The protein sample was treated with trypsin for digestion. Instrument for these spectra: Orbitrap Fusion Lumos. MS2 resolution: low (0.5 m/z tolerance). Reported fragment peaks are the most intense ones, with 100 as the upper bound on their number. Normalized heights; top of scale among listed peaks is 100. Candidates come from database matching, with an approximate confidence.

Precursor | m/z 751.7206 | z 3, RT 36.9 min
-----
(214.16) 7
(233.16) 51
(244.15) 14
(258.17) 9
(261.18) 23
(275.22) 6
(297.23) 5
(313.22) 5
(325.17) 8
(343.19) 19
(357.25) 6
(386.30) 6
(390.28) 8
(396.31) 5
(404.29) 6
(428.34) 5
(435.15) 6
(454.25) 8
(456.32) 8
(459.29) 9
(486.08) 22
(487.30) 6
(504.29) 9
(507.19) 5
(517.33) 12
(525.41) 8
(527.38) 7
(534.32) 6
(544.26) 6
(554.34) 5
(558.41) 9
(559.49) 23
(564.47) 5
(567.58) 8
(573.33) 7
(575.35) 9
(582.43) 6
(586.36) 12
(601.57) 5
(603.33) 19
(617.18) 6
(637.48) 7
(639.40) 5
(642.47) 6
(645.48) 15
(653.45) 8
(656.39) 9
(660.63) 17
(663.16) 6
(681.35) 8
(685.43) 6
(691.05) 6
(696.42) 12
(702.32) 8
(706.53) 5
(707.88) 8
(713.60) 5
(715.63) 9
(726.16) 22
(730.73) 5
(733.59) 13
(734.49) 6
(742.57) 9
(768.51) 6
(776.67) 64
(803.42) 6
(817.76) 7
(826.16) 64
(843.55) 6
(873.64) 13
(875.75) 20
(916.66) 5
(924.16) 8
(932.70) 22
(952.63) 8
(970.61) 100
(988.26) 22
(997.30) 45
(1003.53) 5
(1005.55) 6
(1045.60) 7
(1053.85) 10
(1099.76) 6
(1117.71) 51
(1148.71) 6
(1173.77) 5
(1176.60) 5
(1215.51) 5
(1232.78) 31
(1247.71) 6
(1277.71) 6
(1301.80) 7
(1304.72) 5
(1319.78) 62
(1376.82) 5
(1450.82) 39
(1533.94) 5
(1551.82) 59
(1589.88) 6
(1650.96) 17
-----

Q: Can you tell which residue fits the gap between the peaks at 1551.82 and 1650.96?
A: The residue matching the gap of 99.14 is valine (V), residue mass 99.07.

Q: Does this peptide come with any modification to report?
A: No modification to report.

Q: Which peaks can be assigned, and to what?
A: y(2) 275.22 | y(3) 404.29 | y(4) 517.33 | y(5) 645.48 | y(7) 873.64 | y(8) 970.61 | y(8) 2+ 486.08 | y(9) 1117.71 | y(9) 2+ 559.49 | y(10) 1232.78 | y(11) 1319.78 | y(11) 2+ 660.63 | y(12) 1450.82 | y(12) 2+ 726.16 | y(13) 1551.82 | y(13) 2+ 776.67 | y(14) 1650.96 | y(14) 2+ 826.16 | y(15) 2+ 875.75 | y(16) 2+ 932.70 | y(17) 2+ 997.30 | y(18) 2+ 1053.85 | b(2) 261.18 | b(3) 390.28 | b(4) 504.29 | b(5) 603.33 | b(6) 702.32 | b(7) 803.42 | b(11) 2+ 642.47 | b(12) 2+ 691.05 | y(2)-NH3 258.17 | y(3)-H2O 386.30 | y(8)-H2O 952.63 | y(11)-H2O 1301.80 | y(17)-H2O 2+ 988.26 | b(5)-NH3 586.36 | b(6)-NH3 685.43 | b(9)-H2O 1003.53 | a(2) 233.16 | a(5) 575.35

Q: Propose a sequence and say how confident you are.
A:
* FLENVVTMSDFPVEKIEQK [99%]

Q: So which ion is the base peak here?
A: Peak at m/z 970.61, assigned y(8): the last 8 residues (PVEKIEQK), charge 1+.

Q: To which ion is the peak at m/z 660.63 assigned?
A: At m/z 660.63: y(11) 2+, corresponding to the last 11 residues (SDFPVEKIEQK), charge 2+.